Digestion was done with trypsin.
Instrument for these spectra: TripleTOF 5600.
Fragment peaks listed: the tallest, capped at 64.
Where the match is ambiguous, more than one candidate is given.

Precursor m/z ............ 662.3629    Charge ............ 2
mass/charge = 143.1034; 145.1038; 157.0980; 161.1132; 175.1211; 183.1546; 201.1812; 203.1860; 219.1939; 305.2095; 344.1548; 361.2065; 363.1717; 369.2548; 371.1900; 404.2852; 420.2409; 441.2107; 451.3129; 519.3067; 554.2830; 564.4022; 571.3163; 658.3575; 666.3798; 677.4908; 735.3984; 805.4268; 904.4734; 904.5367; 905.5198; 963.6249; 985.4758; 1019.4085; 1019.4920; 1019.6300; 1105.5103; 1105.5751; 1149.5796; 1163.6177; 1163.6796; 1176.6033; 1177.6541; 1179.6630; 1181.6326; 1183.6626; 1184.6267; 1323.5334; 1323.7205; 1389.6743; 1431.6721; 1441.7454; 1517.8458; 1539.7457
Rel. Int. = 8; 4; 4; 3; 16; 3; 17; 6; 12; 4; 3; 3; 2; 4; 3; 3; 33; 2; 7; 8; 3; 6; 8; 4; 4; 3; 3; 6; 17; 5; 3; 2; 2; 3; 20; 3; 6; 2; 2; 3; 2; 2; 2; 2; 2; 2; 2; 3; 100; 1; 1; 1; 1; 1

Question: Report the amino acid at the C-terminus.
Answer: Arginine, R.

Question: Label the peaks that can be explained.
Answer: 175.1211 y1; 344.1548 y3-NH3; 420.2409 b1; 519.3067 b2; 554.2830 y5-NH3; 571.3163 y5; 658.3575 y6; 666.3798 b3; 735.3984 b4-H2O; 805.4268 y7; 904.4734 y8; 1323.7205 precursor

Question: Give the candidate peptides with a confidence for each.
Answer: [iTRAQ8plex]-DVFSPIGER, probability 0.99

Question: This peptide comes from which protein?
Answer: Puromycin-sensitive aminopeptidase (NPEPPS, P55786), residues 681 to 689.